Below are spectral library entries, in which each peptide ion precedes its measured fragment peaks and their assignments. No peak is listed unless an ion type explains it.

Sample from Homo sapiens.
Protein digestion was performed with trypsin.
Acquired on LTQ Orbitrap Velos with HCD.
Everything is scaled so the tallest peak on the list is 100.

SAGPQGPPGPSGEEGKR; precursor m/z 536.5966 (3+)
1167.565 8% [y12],
1013.501 100% [y10],
995.493 8% [y10-H2O],
916.444 67% [y9],
859.432 50% [y8],
762.369 59% [y7],
744.366 7% [y7-H2O],
675.341 30% [y6],
657.331 19% [y6-H2O],
639.811 6% [y13-NH3++],
618.318 8% [y5],
584.291 9% [y12++],
555.779 98% [y11++],
546.773 7% [y11-H2O++],
534.266 21% [internal PQGPPG],
507.255 33% [y10++],
498.234 11% [b6],
489.279 36% [y4],
480.218 6% [b6-H2O],
458.726 9% [y9++],
441.213 6% [b5],
430.216 27% [y8++],
360.234 27% [y3],
340.162 9% [internal GPQG],
300.657 6% [y5-H2O++],
295.140 8% [b4-H2O],
283.139 31% [internal GPQ],
252.133 10% [internal GPP],
226.118 31% [internal PQ],
187.070 6% [internal GE],
175.119 44% [y1],
172.107 8% [y3-NH3++],
159.076 22% [b2],
155.081 57% [internal GP],
131.081 39% [a2],
129.065 7% [internal AG],
127.087 67% [internal GP-CO]
Probability correct: 99%